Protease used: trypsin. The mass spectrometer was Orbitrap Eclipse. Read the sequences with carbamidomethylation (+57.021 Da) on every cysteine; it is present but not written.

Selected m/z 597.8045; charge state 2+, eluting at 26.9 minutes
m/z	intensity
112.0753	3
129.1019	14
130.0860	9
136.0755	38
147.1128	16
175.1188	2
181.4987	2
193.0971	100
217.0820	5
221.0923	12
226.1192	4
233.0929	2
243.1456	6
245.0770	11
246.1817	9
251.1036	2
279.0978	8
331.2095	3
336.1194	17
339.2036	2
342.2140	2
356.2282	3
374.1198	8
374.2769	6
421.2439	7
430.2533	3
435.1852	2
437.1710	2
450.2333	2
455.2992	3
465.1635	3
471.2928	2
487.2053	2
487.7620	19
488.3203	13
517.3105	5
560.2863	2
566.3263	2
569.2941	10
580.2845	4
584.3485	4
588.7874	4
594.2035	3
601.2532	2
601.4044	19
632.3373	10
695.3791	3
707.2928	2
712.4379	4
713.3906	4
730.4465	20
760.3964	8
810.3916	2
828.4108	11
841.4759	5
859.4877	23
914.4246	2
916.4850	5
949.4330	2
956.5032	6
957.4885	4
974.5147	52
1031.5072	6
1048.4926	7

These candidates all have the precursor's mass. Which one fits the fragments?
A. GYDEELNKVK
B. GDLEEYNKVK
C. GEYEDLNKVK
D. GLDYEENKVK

A.

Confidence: near certain, 99%
Peaks accounted for: 147.11 (y1+), 246.18 (y2+), 374.28 (y3+), 488.32 (y4+), 601.40 (y5+), 730.45 (y6+), 859.49 (y7+), 430.25 (y7++), 974.51 (y8+), 487.76 (y8++), 569.29 (y9++), 221.09 (b2+), 336.12 (b3+), 465.16 (b4+), 594.20 (b5+), 707.29 (b6+), 949.43 (b8+), 1048.49 (b9+), 129.10 (y1-H2O+), 130.09 (y1-NH3+), 471.29 (y4-NH3+), 712.44 (y6-H2O+), 841.48 (y7-H2O+), 421.24 (y7-H2O++), 956.50 (y8-H2O+), 957.49 (y8-NH3+), 560.29 (y9-H2O++), 193.10 (a2+), 437.17 (a4+), 217.08 (int DE-CO), 243.15 (int NK), 245.08 (int DE), 251.10 (int YD-CO), 279.10 (int YD), 342.21 (int NKV), 356.23 (int LNK), 374.12 (int DEE), 455.30 (int LNKV), 487.21 (int DEEL), 136.08 (imm(Y))